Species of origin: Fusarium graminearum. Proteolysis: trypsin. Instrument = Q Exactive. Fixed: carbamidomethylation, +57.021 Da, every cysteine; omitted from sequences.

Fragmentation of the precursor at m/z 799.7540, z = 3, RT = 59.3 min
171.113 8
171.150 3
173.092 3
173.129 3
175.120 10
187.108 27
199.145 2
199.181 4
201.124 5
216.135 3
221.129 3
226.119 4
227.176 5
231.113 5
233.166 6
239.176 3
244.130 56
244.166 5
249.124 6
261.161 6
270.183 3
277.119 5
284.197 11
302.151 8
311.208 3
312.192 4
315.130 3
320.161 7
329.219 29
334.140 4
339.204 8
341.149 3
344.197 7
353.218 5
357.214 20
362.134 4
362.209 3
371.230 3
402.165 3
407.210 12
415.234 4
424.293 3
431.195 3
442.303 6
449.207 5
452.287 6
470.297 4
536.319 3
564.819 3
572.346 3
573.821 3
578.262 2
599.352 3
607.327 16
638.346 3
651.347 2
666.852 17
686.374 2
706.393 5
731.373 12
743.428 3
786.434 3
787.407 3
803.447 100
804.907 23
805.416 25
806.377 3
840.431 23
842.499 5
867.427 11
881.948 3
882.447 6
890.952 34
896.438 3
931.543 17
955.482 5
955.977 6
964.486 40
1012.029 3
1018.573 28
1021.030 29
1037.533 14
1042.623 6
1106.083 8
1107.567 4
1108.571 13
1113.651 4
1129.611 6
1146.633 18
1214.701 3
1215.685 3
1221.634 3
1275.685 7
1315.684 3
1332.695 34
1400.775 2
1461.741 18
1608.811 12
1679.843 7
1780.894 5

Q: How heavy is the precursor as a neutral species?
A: Neutral mass: 2396.240 Da; formula: (m/z − 1.00728) × 3.

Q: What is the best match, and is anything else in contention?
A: SVGILFTAFEGEQSKPVSITMR
Certainty: 0.99

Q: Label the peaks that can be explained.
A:
171.113  internal GI
173.092  internal TA
173.129  internal SI-CO
175.120  y1
187.108  b2
199.181  internal IL-CO
201.124  internal SI
216.135  a3
221.129  internal FT-CO
226.119  b3-H2O
227.176  internal IL
231.113  internal FT-H2O
233.166  internal LF-CO
244.130  b3
249.124  internal FT
261.161  internal LF
270.183  internal VGI
277.119  internal FE
284.197  internal GIL
302.151  internal FTA-H2O
315.130  internal GEQ
320.161  internal FTA
329.219  a4
334.140  internal FEG
339.204  b4-H2O
344.197  internal LFT-H2O
357.214  b4
362.209  internal LFT
402.165  internal GEQS
407.210  y3
442.303  a5
449.207  internal TAFE
452.287  b5-H2O
470.297  b5
564.819  y10-H2O++
573.821  y10++
599.352  b6-H2O
607.327  y5
638.346  y11++
666.852  y12++
706.393  y6
731.373  y13++
803.447  y7
804.907  y14++
840.431  y15++
881.948  y16-H2O++
882.447  y16-H2O++ 13C
890.952  y16++
931.543  y8
955.482  y17-H2O++
955.977  y17-NH3++
964.486  y17++
1012.029  y18-H2O++
1018.573  y9
1021.030  y18++
1106.083  y20++
1129.611  y10-NH3
1146.633  y10
1275.685  y11
1332.695  y12
1461.741  y13
1608.811  y14
1679.843  y15
1780.894  y16

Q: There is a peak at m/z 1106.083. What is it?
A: The ion y20++ gives the peak at m/z 1106.083; it corresponds to the last 20 residues (GILFTAFEGEQSKPVSITMR), charge 2+.

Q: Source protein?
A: DEAD/DEAH box helicase (FUG_LOCUS511936, A0A4U9EYC8, Gibberella zeae), residues 422 to 443.

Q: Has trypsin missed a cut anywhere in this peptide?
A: Missed cleavages: none.